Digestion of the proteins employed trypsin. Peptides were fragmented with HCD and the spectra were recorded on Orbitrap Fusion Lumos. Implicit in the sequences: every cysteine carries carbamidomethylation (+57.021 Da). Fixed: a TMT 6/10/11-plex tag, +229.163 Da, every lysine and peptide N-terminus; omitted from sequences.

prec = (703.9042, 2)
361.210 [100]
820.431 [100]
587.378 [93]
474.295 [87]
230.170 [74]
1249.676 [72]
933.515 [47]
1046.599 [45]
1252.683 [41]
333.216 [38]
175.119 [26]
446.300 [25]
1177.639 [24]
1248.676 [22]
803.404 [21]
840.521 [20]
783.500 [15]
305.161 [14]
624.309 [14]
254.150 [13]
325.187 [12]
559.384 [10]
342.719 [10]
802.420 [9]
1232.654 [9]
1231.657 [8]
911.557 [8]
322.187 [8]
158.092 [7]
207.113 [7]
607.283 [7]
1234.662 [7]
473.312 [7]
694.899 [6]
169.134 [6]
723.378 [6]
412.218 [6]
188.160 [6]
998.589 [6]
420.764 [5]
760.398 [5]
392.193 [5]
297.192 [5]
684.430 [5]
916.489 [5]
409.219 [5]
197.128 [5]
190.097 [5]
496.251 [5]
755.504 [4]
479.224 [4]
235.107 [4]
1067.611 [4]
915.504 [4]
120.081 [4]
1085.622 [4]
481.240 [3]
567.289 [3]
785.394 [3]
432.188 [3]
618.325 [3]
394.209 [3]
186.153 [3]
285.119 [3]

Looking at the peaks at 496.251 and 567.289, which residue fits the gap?
A difference of 71.038 is observed; it matches alanine (A), residue mass 71.037.

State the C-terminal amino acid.
R, arginine.

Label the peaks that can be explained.
120.081	F immonium
158.092	y1-NH3+
169.134	PV-CO internal
175.119	y1+
197.128	PV internal
207.113	SF-CO internal
230.170	tag ion
235.107	SF internal
254.150	PVG internal
305.161	y2-NH3+
322.187	y2+
325.187	PVGA internal
333.216	a1+
361.210	b1+
392.193	y3-NH3+
409.219	y3+
412.218	PVGAS internal
446.300	a2+
474.295	b2+
479.224	y4-NH3+
496.251	y4+
559.384	a3+
567.289	y5+
587.378	b3+
607.283	y6-NH3+
624.309	y6+
684.430	b4+
694.899	p-H2O++
723.378	y7+
755.504	a5+
783.500	b5+
802.420	y8-H2O+
803.404	y8-NH3+
820.431	y8+
840.521	b6+
911.557	b7+
915.504	y9-H2O+
916.489	y9-NH3+
933.515	y9+
998.589	b8+
1046.599	y10+
1067.611	b9-H2O+
1085.622	b9+

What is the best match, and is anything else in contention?
MILPVGASSFR
Posterior probability: 0.99